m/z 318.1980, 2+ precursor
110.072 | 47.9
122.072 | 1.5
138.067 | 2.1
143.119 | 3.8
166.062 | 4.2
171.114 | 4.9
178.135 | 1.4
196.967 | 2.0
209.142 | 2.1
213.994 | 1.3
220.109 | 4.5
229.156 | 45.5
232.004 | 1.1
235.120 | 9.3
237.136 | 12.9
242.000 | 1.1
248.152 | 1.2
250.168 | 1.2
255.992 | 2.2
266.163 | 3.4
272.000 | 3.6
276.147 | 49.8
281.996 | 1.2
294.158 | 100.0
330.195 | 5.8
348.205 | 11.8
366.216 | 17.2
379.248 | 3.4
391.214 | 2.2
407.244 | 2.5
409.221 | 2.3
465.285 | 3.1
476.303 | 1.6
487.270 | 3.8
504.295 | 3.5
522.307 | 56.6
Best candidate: LGVHPL
Assignment confidence: confident, 98%
Molecular formula: C30H50N8O7
Precursor mass error: +1.9 ppm
Backbone bonds with an ion: 5 of 5
Species: Homo sapiens
Order not fixed by the main ion series: none
Fragment assignments: internal GVH (294.158); y5 (522.307); imm H (110.072); y2 (229.156); y3 (366.216); internal VH (237.136); y3-H2O (348.205); internal HP (235.120); b2 (171.114); a2 (143.119); b5 (504.295); a4 (379.248); y4 (465.285); b4 (407.244); internal GVHP (391.214); internal VH-CO (209.142); a5 (476.303)

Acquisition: The sample derives from Homo sapiens. Ion dissociation was performed by HCD.